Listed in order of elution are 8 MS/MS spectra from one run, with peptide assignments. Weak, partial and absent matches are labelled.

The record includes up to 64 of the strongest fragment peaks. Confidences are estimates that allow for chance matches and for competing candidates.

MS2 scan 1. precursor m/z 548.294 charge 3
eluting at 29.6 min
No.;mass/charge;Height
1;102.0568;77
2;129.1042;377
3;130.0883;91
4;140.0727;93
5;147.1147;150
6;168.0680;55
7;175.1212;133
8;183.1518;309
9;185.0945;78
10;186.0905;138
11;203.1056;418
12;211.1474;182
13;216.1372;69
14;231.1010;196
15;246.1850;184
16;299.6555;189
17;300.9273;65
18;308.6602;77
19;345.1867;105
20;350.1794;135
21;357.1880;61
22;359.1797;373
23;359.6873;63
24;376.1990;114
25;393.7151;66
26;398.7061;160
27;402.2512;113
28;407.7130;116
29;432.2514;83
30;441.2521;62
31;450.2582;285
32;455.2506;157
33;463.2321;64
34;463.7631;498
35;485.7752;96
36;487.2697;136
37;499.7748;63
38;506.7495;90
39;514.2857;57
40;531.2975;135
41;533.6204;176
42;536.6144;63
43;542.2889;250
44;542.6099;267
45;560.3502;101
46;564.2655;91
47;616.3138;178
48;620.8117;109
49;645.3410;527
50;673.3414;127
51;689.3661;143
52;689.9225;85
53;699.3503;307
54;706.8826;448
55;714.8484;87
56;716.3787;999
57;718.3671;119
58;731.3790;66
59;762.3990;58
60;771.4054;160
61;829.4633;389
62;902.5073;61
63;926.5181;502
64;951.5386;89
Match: RSDKETPLANENIR
Match confidence: 99%
Backbone bonds with an ion: 9 of 13
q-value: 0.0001
Precursor neutral mass: 1641.860 Da
Annotated peaks: y6 (716.3787), y5 (645.3410), y8 (926.5181), y8²⁺ (463.7631), internal ET-CO (203.1056), y7 (829.4633), internal PL-CO (183.1518), b6-H2O (699.3503), precursor-H2O³⁺ (542.2889), internal ET (231.1010), b5-H2O²⁺ (299.6555), internal PL (211.1474), b5 (616.3138), b7-H2O²⁺ (398.7061), b8-H2O²⁺ (455.2506), internal AN (186.0905), b4 (487.2697), b6-H2O²⁺ (350.1794), y4 (531.2975), y1 (175.1212), b7²⁺ (407.7130), y3 (402.2512), b5²⁺ (308.6602), imm(E) (102.0568), b9²⁺ (499.7748), y9²⁺ (514.2857)

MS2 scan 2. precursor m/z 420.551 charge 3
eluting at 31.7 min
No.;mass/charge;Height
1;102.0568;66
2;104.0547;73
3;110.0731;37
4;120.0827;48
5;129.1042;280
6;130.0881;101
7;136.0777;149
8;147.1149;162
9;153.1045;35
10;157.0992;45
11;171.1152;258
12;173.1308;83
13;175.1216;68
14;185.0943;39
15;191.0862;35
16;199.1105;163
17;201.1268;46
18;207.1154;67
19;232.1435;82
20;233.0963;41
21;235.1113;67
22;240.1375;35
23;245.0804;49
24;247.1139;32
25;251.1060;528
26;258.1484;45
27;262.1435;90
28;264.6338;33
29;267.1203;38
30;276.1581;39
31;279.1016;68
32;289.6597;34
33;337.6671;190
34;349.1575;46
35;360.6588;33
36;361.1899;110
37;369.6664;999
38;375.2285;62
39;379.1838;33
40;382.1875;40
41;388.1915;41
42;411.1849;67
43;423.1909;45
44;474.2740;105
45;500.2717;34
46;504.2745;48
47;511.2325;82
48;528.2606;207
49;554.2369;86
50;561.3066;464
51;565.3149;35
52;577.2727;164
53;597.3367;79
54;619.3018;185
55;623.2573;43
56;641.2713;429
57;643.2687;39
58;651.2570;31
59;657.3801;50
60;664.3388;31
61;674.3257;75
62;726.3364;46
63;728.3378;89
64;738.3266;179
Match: QRNEIDELDK
Match confidence: 90%
Backbone bonds with an ion: 6 of 9
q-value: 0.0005
Precursor neutral mass: 1258.631 Da
Annotated peaks: y1-H2O (129.1042), b4 (528.2606), y5 (619.3018), y1 (147.1149), y1-NH3 (130.0881), y2 (262.1435), b4-NH3 (511.2325), imm(E) (102.0568), y3 (375.2285), y4 (504.2745), b3-NH3 (382.1875), b4²⁺ (264.6338)

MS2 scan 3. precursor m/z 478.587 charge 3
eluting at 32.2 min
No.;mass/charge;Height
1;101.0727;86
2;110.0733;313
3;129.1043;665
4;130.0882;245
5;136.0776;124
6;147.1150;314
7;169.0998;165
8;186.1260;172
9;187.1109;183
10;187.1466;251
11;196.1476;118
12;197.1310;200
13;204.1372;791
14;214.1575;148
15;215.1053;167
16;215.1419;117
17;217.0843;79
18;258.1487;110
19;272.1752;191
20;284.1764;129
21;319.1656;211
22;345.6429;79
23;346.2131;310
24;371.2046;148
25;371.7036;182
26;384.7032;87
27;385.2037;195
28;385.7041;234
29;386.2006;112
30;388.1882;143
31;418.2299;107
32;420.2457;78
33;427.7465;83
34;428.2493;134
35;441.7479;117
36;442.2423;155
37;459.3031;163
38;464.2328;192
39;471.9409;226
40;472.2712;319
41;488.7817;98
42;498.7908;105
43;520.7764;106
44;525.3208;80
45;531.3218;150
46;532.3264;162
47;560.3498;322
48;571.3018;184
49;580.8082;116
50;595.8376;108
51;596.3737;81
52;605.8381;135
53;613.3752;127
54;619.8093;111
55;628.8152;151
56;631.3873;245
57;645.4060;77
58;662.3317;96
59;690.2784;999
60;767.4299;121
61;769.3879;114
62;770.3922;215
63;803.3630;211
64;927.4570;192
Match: SERDSDIATIAQK
Match confidence: 99%
Backbone bonds with an ion: 7 of 12
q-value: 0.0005
Precursor neutral mass: 1432.739 Da
Annotated peaks: b6 (690.2784), y1-H2O (129.1043), y5 (560.3498), y1 (147.1150), y3 (346.2131), y1-NH3 (130.0882), y6 (631.3873), b7 (803.3630), y4 (459.3031), y6-H2O (613.3752), y2-NH3 (258.1487), imm(Q) (101.0727), b6²⁺ (345.6429), b2 (217.0843)

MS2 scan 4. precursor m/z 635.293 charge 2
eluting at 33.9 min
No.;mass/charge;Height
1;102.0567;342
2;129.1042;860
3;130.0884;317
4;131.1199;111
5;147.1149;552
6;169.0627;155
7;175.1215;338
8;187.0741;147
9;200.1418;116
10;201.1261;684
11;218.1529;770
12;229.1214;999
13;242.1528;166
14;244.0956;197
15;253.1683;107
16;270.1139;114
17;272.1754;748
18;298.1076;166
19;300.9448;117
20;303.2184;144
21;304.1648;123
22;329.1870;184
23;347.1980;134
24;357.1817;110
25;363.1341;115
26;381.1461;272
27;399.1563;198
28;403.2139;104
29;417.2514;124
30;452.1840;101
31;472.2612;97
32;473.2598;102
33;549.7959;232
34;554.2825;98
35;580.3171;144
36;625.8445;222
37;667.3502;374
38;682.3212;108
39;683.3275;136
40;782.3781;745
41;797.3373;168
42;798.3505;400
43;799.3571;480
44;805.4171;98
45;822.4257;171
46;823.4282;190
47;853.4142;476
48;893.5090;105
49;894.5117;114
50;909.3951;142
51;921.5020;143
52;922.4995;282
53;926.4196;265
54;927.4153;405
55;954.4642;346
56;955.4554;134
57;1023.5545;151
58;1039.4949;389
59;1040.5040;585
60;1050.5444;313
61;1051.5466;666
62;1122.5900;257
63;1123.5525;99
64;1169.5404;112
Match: EGETADSYIER
Match confidence: 99%
Backbone bonds with an ion: 9 of 10
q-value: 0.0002
Precursor neutral mass: 1268.571 Da
Annotated peaks: y6 (782.3781), y7 (853.4142), y5 (667.3502), y8 (954.4642), a1 (102.0567), y1 (175.1215), b4-H2O (399.1563), b3-H2O (298.1076), b2-H2O (169.0627), b2 (187.0741), y4 (580.3171), y3 (417.2514), y2 (304.1648)

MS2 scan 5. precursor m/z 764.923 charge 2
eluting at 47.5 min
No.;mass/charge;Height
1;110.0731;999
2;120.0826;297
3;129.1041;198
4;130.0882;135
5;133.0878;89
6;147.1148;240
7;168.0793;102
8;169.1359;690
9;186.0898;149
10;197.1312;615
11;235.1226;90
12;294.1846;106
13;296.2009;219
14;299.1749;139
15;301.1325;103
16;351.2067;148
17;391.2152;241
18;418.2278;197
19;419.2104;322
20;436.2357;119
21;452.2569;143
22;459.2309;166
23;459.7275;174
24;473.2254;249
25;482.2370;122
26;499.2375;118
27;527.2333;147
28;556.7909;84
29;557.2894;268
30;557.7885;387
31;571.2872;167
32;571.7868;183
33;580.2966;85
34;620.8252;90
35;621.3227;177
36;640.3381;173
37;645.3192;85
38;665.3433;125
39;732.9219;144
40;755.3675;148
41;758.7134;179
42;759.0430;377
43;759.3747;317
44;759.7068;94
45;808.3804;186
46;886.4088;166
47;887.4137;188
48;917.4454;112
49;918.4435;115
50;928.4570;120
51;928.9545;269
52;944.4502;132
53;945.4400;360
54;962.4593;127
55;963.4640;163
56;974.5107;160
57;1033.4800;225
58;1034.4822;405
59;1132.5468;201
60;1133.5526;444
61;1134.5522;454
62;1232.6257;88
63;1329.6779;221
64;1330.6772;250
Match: AALDALM[Oxidation]DIARPQK
Match confidence: 60%
Other contenders: something unlisted - 40%
Precursor neutral mass: 1527.831 Da
Annotated peaks: y1 (147.1148), y8 (974.5107), y1-NH3 (130.0882)

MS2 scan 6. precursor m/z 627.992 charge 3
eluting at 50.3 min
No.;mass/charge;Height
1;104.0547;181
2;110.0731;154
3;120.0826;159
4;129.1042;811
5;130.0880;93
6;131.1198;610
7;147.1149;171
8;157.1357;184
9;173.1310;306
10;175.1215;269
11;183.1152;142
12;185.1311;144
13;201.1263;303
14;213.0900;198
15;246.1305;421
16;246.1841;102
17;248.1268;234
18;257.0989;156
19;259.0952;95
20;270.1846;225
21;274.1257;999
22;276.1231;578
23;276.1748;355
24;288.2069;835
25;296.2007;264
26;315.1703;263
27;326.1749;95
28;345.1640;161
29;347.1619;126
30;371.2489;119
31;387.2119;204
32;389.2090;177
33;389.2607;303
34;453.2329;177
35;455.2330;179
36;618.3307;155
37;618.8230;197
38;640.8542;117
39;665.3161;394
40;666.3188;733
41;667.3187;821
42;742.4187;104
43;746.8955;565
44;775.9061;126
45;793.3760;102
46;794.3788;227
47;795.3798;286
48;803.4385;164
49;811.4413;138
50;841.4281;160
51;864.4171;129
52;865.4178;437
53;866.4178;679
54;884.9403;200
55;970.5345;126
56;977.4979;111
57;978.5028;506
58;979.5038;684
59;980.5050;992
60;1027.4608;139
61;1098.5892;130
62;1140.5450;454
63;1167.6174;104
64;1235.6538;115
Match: LSMSEVHQDLIPEDIR
Match confidence: 99%
Backbone bonds with an ion: 11 of 15
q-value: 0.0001
Precursor neutral mass: 1880.954 Da
Annotated peaks: y2 (288.2069), b10 (1140.5450), a2 (173.1310), b2 (201.1263), y1 (175.1215), y5²⁺ (315.1703), y15²⁺ (884.9403), imm(M) (104.0547), y14²⁺ (841.4281), y10²⁺ (618.3307), imm(H) (110.0731), b2-H2O (183.1152), b9 (1027.4608), y9 (1098.5892), y8 (970.5345), y13²⁺ (775.9061), y10 (1235.6538), y6 (742.4187)

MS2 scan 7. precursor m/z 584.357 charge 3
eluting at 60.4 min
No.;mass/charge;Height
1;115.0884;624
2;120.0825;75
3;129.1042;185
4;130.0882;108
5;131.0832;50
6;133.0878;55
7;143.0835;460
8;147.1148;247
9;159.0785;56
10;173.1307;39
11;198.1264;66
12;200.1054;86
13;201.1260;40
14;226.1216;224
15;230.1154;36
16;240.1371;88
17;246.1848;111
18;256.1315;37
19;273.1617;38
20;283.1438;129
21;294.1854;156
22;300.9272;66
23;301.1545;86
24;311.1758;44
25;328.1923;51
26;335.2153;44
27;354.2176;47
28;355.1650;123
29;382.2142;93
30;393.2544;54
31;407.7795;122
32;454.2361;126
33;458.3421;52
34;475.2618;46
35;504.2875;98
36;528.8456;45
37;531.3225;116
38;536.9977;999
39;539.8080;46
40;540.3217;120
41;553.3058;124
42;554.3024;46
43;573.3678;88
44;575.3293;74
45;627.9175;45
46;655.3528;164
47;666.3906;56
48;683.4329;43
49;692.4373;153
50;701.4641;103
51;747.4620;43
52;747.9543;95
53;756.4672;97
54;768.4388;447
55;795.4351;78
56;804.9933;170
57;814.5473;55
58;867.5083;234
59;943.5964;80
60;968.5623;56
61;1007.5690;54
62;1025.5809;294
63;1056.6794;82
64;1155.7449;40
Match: AAPQEVVLEIKDLVVK
Match confidence: 99%
Backbone bonds with an ion: 14 of 15
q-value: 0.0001
Precursor neutral mass: 1750.049 Da
Annotated peaks: y14³⁺ (536.9977), a2 (115.0884), b2 (143.0835), y1 (147.1148), y1-H2O (129.1042), y14²⁺ (804.9933), y12²⁺ (692.4373), internal PQEV (454.2361), internal PQEVV (553.3058), internal PQE (355.1650), y7²⁺ (407.7795), y2 (246.1848), y1-NH3 (130.0882), y6 (701.4641), y13²⁺ (756.4672), y13-NH3²⁺ (747.9543), y5 (573.3678), b3 (240.1371), y9 (1056.6794), y8 (943.5964), internal PQEVVL (666.3906), y7 (814.5473), y4 (458.3421), internal EVV (328.1923), y9²⁺ (528.8456), y11²⁺ (627.9175), y12-H2O²⁺ (683.4329), y13-H2O²⁺ (747.4620), y10 (1155.7449), y3²⁺ (173.1307)
Looks chimeric with: AAGTVLDFVFK (2+, m/z 584.33): b3 (200.1054), y2 (294.1854), b4 (301.1545), y3 (393.2544), y4 (540.3217), y5 (655.3528), y6 (768.4388), y7 (867.5083), y8 (968.5623), y9 (1025.5809)

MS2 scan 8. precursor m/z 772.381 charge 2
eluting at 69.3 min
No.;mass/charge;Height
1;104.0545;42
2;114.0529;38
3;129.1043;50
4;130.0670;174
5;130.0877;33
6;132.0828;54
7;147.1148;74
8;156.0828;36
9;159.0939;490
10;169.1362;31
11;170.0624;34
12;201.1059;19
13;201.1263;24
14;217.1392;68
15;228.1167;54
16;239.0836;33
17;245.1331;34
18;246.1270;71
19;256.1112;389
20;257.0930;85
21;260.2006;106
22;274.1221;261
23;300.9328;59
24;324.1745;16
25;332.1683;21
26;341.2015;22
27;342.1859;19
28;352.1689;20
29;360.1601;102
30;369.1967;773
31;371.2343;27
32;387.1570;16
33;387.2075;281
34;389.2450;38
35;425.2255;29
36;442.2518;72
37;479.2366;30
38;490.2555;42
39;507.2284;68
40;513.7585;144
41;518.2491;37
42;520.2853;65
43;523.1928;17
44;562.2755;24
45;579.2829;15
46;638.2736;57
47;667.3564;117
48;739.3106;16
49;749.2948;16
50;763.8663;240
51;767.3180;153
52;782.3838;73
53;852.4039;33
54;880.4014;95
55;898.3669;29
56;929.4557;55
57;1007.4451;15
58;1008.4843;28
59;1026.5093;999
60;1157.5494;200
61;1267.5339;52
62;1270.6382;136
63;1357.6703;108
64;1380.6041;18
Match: WSLMPFDFMELK
Match confidence: 99%
Backbone bonds with an ion: 11 of 11
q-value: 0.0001
Precursor neutral mass: 1542.747 Da
Annotated peaks: y8 (1026.5093), b3-H2O (369.1967), imm(W) (159.0939), b2-H2O (256.1112), b3 (387.2075), b2 (274.1221), precursor-NH3²⁺ (763.8663), y9 (1157.5494), internal PFDFME (767.3180), y8²⁺ (513.7585), y10 (1270.6382), y5 (667.3564), y11 (1357.6703), y2 (260.2006), internal PFD (360.1601), y1 (147.1148), y6 (782.3838), a2 (246.1270), internal PFDF (507.2284), internal LM-CO (217.1392), y4 (520.2853), internal PFDFM (638.2736), y7 (929.4557), y1-H2O (129.1043), a4 (490.2555), imm(M) (104.0545), y3 (389.2450), b4 (518.2491), internal LM (245.1331), y1-NH3 (130.0877), y3-H2O (371.2343), internal SL (201.1263), internal SLM (332.1683), internal LMP (342.1859), internal DFME (523.1928), y9²⁺ (579.2829)

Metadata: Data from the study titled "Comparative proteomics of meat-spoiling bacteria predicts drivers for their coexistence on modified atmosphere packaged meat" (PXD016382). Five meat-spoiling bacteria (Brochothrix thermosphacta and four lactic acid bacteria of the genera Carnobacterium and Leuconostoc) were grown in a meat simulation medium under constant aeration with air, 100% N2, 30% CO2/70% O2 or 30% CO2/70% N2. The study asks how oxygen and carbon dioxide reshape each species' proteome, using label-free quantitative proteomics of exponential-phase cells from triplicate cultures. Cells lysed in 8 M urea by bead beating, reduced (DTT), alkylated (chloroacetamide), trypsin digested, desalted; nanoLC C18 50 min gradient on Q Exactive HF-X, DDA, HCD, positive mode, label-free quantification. Experimental condition: material: bacterial cells; medium: meat simulation medium; time: exponential growth phase. Digestion enzyme: trypsin. The measurements used Q Exactive HF-X as the mass spectrometer and HCD for fragmentation.